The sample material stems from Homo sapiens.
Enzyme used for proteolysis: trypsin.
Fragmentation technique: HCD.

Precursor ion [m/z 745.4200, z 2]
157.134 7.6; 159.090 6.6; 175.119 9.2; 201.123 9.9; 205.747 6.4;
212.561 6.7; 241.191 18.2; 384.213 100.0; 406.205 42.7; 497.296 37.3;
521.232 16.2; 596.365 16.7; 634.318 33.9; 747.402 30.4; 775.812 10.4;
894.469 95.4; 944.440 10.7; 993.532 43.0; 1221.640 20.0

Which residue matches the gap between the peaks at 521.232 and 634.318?
The gap amounts to 113.086; the matching residue is leucine or isoleucine (L/I) at residue mass 113.084.

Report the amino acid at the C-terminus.
Arginine [R].

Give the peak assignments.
{"b3": 384.213, "y8": 894.469, "y9": 993.532, "y4": 406.205, "b4": 497.296, "y6": 634.318, "y7": 747.402, "y11": 1221.640, "a2": 241.191, "b5": 596.365, "y5": 521.232, "y1": 175.119}

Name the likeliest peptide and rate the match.
(ac)-LLDLVFLLDGSSR
ID confidence: 99%

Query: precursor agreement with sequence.
Error +4.5 ppm vs. calculated m/z 745.4167.

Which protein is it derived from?
von Willebrand factor (VWF, P04275), residues 1275 to 1287.